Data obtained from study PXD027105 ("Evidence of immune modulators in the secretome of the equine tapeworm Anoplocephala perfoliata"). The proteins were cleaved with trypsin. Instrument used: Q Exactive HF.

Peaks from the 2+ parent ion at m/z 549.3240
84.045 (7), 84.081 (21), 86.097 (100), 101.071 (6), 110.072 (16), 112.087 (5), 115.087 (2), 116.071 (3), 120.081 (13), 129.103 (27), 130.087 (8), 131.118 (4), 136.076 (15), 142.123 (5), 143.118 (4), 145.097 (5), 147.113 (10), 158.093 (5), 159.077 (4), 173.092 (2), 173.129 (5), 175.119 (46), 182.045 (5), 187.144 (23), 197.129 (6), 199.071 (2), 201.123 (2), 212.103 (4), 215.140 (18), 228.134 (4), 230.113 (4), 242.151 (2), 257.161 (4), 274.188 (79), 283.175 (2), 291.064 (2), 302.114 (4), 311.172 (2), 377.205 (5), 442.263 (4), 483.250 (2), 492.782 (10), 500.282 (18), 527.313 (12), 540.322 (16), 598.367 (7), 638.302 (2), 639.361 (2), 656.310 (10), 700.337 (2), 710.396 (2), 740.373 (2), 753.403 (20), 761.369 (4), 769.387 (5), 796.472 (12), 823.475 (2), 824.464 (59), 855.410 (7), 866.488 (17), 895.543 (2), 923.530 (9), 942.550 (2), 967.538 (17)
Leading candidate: ITINRPEVR
Confidence: 0.99
Modifications: none; Molecular formula: C47H84N16O14; Precursor mass error: -1.7 ppm; Matched intensity: 68%; Cleavages seen: 6 of 8; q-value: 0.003; Order taken from the database: I3-N4, P6-E7
Matched peaks: [(86.10, "imm(L/I)"), (274.19, "y2"), (824.46, "b7"), (175.12, "y1"), (187.14, "a2"), (753.40, "y6-NH3"), (215.14, "b2"), (500.28, "y4"), (866.49, "y7-NH3"), (967.54, "y8-NH3"), (540.32, "precursor-H2O 2+"), (796.47, "a7"), (492.78, "y8 2+"), (923.53, "b8"), (84.05, "imm(E-H2O)"), (598.37, "b5"), (197.13, "b2-H2O"), (112.09, "imm(R-NH3)"), (158.09, "y1-NH3"), (377.21, "y6-NH3 2+"), (257.16, "y2-NH3"), (442.26, "b4"), (228.13, "internal-IN"), (483.25, "y4-NH3"), (639.36, "y5-NH3")]